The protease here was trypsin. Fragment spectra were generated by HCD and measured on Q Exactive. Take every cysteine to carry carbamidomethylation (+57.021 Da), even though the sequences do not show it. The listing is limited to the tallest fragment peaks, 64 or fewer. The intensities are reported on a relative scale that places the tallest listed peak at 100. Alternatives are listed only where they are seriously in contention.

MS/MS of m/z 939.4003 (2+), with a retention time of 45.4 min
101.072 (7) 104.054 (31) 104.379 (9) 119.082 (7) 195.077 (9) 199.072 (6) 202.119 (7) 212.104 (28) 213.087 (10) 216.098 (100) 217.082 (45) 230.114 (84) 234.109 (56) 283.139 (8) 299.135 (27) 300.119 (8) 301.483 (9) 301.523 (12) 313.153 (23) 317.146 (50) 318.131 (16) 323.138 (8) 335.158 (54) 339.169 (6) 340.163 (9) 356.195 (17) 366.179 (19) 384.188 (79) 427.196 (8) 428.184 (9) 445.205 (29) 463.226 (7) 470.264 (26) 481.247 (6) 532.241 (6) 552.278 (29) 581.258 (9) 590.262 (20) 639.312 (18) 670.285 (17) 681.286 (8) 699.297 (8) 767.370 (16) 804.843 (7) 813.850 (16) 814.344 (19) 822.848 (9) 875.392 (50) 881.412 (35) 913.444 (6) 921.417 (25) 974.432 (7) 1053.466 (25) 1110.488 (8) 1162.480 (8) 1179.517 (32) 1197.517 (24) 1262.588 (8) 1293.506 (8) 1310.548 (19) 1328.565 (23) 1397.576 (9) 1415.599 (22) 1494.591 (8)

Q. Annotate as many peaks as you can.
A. {"y2": 234.109, "y3": 335.158, "y6": 681.286, "y15": 1397.576, "y16": 1494.591, "b3": 283.139, "b4": 384.188, "b5": 481.247, "b6": 552.278, "b7": 639.312, "b9": 767.370, "b10": 881.412, "b12": 1053.466, "b13": 1110.488, "b14": 1197.517, "b15": 1328.565, "b16": 1415.599, "y2-18": 216.098, "y2-17": 217.082, "y3-18": 317.146, "y3-17": 318.131, "y4-18": 445.205, "y5-18": 532.241, "b4-18": 366.179, "b5-18": 463.226, "b11-17": 921.417, "b14-18": 1179.517, "b15-18": 1310.548, "a4": 356.195, "QT-28 internal": 202.119, "PN internal": 212.104, "QT internal": 230.114, "PNT internal": 313.153, "Imm-Q": 101.072, "Imm-M": 104.054}

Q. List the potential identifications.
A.
#1 APNTPASGANGDGSMSQTQS - 99%

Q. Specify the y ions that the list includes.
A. y2, y3, y6, y15 and y16.

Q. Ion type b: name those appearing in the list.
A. b3, b4, b5, b6, b7, b9, b10, b12, b13, b14, b15 and b16.

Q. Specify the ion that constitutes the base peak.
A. The peak at m/z 216.098 is the ion y2-18, which here means the last 2 residues (QS), charge 1+ after loss of water.

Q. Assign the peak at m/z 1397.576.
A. At m/z 1397.576: y15, corresponding to the last 15 residues (ASGANGDGSMSQTQS), charge 1+.